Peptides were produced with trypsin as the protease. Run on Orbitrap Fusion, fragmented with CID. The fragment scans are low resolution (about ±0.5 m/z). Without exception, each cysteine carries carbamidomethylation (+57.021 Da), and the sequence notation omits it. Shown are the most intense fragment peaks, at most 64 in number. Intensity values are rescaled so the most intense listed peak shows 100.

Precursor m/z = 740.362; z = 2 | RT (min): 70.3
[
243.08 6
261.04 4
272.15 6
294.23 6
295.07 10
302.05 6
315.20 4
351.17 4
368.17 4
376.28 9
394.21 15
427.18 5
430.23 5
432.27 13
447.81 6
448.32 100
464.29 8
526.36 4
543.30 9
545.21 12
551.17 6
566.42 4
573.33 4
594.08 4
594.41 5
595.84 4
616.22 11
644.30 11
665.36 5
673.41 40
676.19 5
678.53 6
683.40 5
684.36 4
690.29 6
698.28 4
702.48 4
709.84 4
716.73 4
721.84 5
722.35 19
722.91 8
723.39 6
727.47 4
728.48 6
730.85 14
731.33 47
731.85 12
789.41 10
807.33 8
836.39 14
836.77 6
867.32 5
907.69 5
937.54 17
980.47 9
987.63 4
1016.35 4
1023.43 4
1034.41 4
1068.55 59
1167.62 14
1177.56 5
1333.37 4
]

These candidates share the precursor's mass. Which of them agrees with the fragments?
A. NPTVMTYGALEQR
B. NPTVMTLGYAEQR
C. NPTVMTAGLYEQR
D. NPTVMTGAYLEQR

Answer: A (NPTVMTYGALEQR). The b and y ion matches total 13 for A, 10 for B, 9 for C and 10 for D.

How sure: 0.99
Fragment annotation:
b(3)-H2O: 295.07
b(4)-H2O: 394.21
y(3): 432.27
b(5)-NH3: 526.36
b(5): 543.30
y(4): 545.21
b(6): 644.30
y(6): 673.41
y(12)++: 683.40
parent-H2O++: 731.33
b(7)-H2O: 789.41
b(7): 807.33
y(7): 836.39
y(8): 937.54
y(9): 1068.55
y(10): 1167.62
b(11): 1177.56